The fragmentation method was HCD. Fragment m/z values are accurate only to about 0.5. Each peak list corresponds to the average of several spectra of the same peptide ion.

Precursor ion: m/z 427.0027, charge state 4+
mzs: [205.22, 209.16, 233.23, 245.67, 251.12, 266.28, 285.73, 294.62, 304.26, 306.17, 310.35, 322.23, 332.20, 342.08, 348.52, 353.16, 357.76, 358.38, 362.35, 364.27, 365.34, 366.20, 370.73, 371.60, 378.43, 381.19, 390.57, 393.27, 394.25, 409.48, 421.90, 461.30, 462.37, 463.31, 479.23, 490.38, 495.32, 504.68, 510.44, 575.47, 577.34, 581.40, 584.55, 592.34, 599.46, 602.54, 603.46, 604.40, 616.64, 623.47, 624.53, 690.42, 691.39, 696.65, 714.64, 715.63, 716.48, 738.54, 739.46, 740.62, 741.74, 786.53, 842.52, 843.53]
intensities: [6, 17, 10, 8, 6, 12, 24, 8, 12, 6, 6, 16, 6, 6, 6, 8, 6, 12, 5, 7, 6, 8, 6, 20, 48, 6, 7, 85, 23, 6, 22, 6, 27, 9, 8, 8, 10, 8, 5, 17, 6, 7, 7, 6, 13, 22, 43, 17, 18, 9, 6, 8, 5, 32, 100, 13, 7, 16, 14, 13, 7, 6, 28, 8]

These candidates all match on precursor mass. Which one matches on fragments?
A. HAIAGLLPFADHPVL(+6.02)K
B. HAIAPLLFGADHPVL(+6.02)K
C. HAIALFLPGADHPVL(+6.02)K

Result: B, HAIAPLLFGADHPVL(+6.02)K.

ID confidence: 99%
Peak labels: 209.16: b2; 245.67: b5++; 266.28: y2; 304.26: b3-H2O; 322.23: b3; 357.76: y6++; 393.27: b4; 394.25: b4 iso1; 421.90: y8++; 462.37: y4; 463.31: y4 iso1; 490.38: b5; 495.32: y9++; 581.40: y5-H2O; 599.46: y5; 603.46: b6; 604.40: b6 iso1; 714.64: y6; 715.63: y6 iso1; 842.52: y8; 843.53: y8 iso1